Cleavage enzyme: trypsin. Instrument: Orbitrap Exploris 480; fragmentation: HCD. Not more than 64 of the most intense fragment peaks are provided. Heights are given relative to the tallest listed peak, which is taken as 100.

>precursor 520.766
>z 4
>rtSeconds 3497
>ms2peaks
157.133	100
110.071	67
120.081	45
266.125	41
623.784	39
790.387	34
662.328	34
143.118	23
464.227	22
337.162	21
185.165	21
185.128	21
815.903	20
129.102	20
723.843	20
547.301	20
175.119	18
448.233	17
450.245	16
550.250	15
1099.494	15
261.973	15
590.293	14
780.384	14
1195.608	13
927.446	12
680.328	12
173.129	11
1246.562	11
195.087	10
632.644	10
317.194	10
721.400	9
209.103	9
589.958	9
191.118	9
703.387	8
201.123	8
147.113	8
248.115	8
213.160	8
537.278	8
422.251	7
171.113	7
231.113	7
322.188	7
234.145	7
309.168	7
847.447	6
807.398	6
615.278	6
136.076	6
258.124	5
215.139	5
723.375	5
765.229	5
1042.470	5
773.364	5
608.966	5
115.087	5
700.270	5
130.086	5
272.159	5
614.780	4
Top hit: AIAGHALSIFGDHQDVMAAR
Confidence in the match: confident, 99%
PTMs: none; Share of listed intensity explained: 79%; Backbone bonds with an ion: 17 of 19; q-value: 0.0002; Precursor neutral mass: 2079.035 Da
Labelled peaks:
110.071,immonium H
120.081,immonium F
157.133,a2
173.129,int LS-CO
175.119,y1
185.128,b2
195.087,int GH
201.123,int LS
209.103,int HA
266.125,int HQ
272.159,int ALS
317.194,y3
322.188,int HAL
337.162,int AGHA
422.251,a5
448.233,y4
450.245,b5
464.227,y8++
547.301,y5
550.250,y10++
589.958,y16+++
590.293,y16+++ isotope
608.966,y17+++
614.780,y11-H2O++
615.278,y11-NH3++
623.784,y11++
632.644,y18+++
662.328,y6
680.328,y12++
703.387,b8-H2O
721.400,b8
723.843,y13++
773.364,y7-NH3
780.384,y14++
790.387,y7
807.398,y15-NH3++
815.903,y15++
927.446,y8
1042.470,y9
1099.494,y10
1246.562,y11